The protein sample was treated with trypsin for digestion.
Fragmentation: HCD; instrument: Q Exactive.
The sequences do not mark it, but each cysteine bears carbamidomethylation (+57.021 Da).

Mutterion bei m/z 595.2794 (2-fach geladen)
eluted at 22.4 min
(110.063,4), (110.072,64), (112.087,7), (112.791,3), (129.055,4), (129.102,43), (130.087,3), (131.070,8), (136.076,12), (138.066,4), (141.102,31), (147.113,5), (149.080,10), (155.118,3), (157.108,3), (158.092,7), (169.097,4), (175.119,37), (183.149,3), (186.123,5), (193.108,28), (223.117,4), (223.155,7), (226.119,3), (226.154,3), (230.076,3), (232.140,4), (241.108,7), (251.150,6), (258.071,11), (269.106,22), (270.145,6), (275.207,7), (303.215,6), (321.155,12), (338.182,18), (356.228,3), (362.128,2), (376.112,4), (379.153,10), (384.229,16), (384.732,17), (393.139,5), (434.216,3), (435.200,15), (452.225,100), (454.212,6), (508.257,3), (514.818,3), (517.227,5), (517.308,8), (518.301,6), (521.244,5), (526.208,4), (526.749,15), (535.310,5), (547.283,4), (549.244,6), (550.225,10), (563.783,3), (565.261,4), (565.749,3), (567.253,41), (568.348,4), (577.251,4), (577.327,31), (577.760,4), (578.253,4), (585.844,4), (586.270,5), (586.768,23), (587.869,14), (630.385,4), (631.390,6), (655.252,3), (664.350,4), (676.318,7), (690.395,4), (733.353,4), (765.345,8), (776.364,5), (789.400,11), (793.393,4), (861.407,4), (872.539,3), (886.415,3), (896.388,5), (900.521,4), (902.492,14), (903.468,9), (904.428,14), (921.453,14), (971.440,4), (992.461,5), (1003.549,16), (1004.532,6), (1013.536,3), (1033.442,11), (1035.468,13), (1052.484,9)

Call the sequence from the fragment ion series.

The neutral mass of the precursor (m/z 595.2794, 2+) is 1188.544 Da.

The y-ion series, read from the C-terminus, with a start of 19.018 (water plus a proton):
y1 175.119: +156.101 = R
y2 232.140: +57.021 = G
y4 535.310: +303.170 = possibly F + R
y5 664.350: +129.040 = E
y6 793.393: +129.043 = E
y7 921.453: +128.060 = Q
y8 1052.484: +131.031 = M
Last y -> MH+ (whole peptide): 137.07 = H

From a start of one proton (1.007), the b ions read from the N-terminal end:
b2 269.106: +268.099 = possibly H + M
b4 526.208: +257.102 = possibly A + W, or C(+57.02) + P, or E + Q
b5 655.252: +129.044 = E

Together the steps give HMQEE[303.170]GR, with each open stretch written as its mass.

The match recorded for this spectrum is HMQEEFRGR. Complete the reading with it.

FR weighs 303.170, for the gap of 303.170.
Calculated mass 1188.546 Da; observed 1188.544 Da.

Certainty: 99%
Identified fragments:
- 110.072: imm. H
- 112.087: imm. R-NH3
- 157.108: y(1)-H2O
- 158.092: y(1)-NH3
- 175.119: y(1)
- 232.140: y(2)
- 241.108: a(2)
- 269.106: b(2)
- 379.153: b(3)-H2O
- 452.225: y(7)-H2O 2+
- 526.208: b(4)
- 526.749: y(8) 2+
- 535.310: y(4)
- 586.270: precursor-H2O 2+
- 586.768: precursor-NH3 2+
- 655.252: b(5)
- 664.350: y(5)
- 776.364: y(6)-NH3
- 793.393: y(6)
- 904.428: y(7)-NH3
- 921.453: y(7)
- 1035.468: y(8)-NH3
- 1052.484: y(8)